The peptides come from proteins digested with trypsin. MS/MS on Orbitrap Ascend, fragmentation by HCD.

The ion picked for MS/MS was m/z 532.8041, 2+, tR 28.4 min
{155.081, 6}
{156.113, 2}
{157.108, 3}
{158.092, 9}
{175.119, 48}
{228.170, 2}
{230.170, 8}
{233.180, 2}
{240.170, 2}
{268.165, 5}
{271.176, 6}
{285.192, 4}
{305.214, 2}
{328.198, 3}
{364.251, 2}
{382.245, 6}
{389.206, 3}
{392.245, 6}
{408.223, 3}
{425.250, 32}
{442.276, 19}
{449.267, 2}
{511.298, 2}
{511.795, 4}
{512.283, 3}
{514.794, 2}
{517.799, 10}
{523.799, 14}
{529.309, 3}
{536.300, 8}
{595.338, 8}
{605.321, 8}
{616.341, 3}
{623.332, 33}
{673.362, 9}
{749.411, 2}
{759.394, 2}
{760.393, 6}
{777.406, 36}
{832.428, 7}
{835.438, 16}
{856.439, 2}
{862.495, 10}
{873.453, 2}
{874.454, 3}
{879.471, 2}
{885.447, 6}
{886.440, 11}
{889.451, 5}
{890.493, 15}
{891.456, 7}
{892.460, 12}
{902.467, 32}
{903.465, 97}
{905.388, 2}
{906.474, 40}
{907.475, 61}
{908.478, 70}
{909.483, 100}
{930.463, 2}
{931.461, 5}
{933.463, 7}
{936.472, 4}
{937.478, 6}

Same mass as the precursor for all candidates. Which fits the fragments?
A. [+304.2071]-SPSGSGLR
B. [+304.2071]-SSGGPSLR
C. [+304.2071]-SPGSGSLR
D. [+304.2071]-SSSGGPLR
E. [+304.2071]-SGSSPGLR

Option E.

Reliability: almost certain, 99%
Fragment ions: 157.108 (y1-H2O) | 158.092 (y1-NH3) | 175.119 (y1) | 268.165 (internal PGL) | 271.176 (y2-NH3) | 305.214 (tag ion) | 328.198 (y3-NH3) | 364.251 (a1) | 392.245 (b1) | 425.250 (y4-NH3) | 442.276 (y4) | 449.267 (b2) | 511.298 (y5-H2O) | 512.283 (y5-NH3) | 523.799 (p-H2O^2) | 529.309 (y5) | 536.300 (b3) | 595.338 (a4) | 605.321 (b4-H2O) | 616.341 (y6) | 623.332 (b4) | 673.362 (y7) | 749.411 (a6) | 759.394 (b6-H2O) | 777.406 (b6) | 862.495 (a7) | 890.493 (b7)